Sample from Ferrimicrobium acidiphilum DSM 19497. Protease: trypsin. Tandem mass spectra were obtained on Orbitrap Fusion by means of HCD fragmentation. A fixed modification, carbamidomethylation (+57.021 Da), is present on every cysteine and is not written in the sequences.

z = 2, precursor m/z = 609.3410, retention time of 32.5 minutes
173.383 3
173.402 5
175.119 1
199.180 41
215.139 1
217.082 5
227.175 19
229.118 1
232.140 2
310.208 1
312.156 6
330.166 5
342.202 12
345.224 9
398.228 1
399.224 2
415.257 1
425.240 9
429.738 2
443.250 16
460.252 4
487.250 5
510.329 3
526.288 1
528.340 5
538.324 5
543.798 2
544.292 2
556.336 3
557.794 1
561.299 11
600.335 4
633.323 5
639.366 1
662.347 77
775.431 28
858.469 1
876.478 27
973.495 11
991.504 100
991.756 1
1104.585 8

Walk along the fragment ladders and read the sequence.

From precursor m/z 609.3410 and charge 2+, the neutral mass comes to 1216.667 Da.

From a start of water plus a proton (19.018), the y ions read from the C-terminal end:
y1 175.119: +156.101 = R
y2 232.140: +57.021 = G
y3 345.224: +113.084 = L/I
y4 460.252: +115.028 = D
y5 561.299: +101.047 = T
y6 662.347: +101.048 = T
y7 775.431: +113.084 = L/I
y8 876.478: +101.047 = T
y9 991.504: +115.026 = D
y10 1104.585: +113.081 = L/I
The last y ion falls 113.09 short of MH+, which corresponds to L/I

b ladder, starting at 1.007 for a proton, read from the N-terminus:
b2 227.175: +226.168 = a mass that would fit L/I + L/I
b3 342.202: +115.027 = D
b4 443.250: +101.048 = T
b5 556.336: +113.086 = L/I

The sequence assigned to this spectrum is LLDTITTDLGR, and its computed mass is 1216.666 Da. These steps cannot tell L from I.

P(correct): 99%
Assigned peaks: 991.50 y9+; 662.35 y6+; 199.18 a2+; 775.43 y7+; 876.48 y8+; 227.18 b2+; 443.25 b4+; 342.20 b3+; 561.30 y5+; 973.50 y9-H2O+; 425.24 b4-H2O+; 345.22 y3+; 1104.59 y10+; 312.16 internal LDT-H2O; 487.25 y9-H2O++; 538.32 b5-H2O+; 330.17 internal LDT; 217.08 internal DT; 528.34 a5+; 600.34 precursor-H2O++; 460.25 y4+; 556.34 b5+; 232.14 y2+; 429.74 y8-H2O++; 543.80 y10-H2O++; 175.12 y1+; 415.26 a4+; 858.47 y8-H2O+; 229.12 internal LD; 639.37 b6-H2O+; 215.14 internal TI